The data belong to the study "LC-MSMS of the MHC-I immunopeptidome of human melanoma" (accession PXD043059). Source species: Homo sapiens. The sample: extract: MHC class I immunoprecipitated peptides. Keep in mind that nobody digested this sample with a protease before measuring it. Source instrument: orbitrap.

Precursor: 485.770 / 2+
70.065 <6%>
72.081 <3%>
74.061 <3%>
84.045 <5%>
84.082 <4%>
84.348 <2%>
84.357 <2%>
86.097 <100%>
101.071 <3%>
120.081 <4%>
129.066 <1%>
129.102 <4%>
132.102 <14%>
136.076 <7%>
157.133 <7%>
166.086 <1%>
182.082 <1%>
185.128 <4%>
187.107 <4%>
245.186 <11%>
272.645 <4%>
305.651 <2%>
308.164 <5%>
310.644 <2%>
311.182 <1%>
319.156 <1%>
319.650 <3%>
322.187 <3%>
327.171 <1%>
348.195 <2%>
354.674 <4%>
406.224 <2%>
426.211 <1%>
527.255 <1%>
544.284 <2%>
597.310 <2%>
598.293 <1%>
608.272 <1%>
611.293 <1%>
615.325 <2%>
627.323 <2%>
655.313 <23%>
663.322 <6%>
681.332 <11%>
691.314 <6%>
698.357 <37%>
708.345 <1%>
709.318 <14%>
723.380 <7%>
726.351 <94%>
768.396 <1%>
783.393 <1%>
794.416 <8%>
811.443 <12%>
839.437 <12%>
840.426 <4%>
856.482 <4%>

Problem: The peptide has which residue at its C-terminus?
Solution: That is leucine or isoleucine (L/I).

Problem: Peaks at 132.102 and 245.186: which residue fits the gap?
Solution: That is a gap of 113.084, so it matches leucine or isoleucine (L/I) (residue mass 113.084).

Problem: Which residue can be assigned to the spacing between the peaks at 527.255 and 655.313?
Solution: Gap 128.058: glutamine (Q), residue mass 128.059.

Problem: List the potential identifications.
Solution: GPRDTQALL 99%

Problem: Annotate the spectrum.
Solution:
imm. L/I: 86.097
b7: 726.351
a7: 698.357
b6: 655.313
b7-NH3: 709.318
y1: 132.102
a8: 811.443
b8: 839.437
y2: 245.186
int. AL-CO: 157.133
imm. P: 70.065
imm. Q-NH3: 84.045
b7-H2O(2+): 354.674
int. AL: 185.128
imm. Q: 101.071
imm. T: 74.061
b6-NH3(2+): 319.650
a6: 627.323
b3: 311.182
b7-H2O: 708.345
b6-H2O(2+): 319.156
int. PRDTQ: 598.293
b4: 426.211
b5: 527.255

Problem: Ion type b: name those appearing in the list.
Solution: b3, b4, b5, b6, b7 and b8.